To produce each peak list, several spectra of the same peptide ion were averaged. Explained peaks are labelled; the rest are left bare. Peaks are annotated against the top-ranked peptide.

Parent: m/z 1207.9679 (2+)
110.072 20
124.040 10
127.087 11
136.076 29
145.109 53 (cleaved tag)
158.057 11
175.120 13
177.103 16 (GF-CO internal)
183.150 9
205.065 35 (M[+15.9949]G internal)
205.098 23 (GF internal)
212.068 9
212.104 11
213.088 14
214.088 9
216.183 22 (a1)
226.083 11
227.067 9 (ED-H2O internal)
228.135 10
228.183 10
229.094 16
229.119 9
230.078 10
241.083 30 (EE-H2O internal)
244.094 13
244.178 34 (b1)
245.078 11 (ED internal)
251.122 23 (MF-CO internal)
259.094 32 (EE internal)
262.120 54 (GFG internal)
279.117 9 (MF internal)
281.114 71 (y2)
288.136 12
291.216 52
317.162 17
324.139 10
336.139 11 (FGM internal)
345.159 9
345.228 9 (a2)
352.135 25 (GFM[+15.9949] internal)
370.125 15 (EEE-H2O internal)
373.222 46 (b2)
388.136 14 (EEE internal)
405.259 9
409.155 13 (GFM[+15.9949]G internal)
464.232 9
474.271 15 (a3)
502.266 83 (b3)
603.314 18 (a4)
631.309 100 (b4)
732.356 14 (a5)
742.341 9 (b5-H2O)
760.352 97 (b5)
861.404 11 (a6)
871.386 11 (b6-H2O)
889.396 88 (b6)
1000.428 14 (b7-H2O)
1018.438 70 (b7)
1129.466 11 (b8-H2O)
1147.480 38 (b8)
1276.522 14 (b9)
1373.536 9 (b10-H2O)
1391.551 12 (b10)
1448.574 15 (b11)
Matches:
* [+144.1021]-VEEEEEEEEDGFM[+15.9949]GFGMFD 65%
* [+144.1021]-VEEEEEEEEDGFMGFGM[+15.9949]FD 35%

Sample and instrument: Derived from Plasmodium falciparum. Note that fragmentation was by HCD.